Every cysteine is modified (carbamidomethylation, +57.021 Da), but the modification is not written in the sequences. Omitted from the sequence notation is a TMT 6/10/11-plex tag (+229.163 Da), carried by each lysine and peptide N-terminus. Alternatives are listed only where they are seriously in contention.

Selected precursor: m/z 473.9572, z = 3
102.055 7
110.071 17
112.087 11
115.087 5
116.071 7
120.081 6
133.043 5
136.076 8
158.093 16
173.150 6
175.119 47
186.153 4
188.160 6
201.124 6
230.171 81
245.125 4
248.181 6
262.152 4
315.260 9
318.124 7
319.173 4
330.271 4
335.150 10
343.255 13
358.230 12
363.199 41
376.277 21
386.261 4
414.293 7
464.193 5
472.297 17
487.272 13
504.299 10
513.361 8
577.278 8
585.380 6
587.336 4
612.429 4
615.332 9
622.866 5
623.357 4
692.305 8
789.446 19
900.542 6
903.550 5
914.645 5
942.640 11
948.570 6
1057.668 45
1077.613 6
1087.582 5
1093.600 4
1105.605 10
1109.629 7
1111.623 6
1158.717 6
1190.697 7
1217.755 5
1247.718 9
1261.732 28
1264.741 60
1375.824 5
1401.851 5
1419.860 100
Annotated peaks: 1419.860 precursor, 230.171 cleaved tag, 175.119 y1, 1057.668 b5, 363.199 y3, 472.297 b2, 158.093 y1-NH3, 343.255 b1, 942.640 b4, 112.087 immonium R-NH3, 315.260 a1, 102.055 immonium E, 1158.717 b6, 948.570 y6, 1077.613 y7, 585.380 b3, 914.645 a4, 245.125 y2-NH3, 262.152 y2
Suggested sequence: LELKDTSR
Confidence: 99%
Runners-up: none close
Mods: only the fixed ones
Molecular formula: C56[13C]8H112N14[15N]2O19
Precursor mass error: -0.1 ppm
Matched intensity: 52%
Cleavages seen: 7 of 7
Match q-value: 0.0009
From protein: Anillin (ANLN, Q9NQW6)
Protein positions: 631-638
Neutral mass: 1418.850 Da
Stretches of unproven order: none

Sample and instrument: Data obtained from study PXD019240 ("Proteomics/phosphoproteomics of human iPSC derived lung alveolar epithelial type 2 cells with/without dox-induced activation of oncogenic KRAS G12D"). The specimen is from Homo sapiens. Conditions of this sample: strain: iPSC line with NKX2-1 GFP and SFTPC tdTomato reporters; material: iPSC-derived alveolar epithelial type 2 cells; genotype: doxycycline-inducible KRAS G12D in AAVS1; extract: whole proteome; tmt mix: doxycycline vs vehicle. The protease used was trypsin. What were the spectra measured on? Q Exactive HF-X. Fragments with a clear isotope pattern were recalculated as singly charged ions.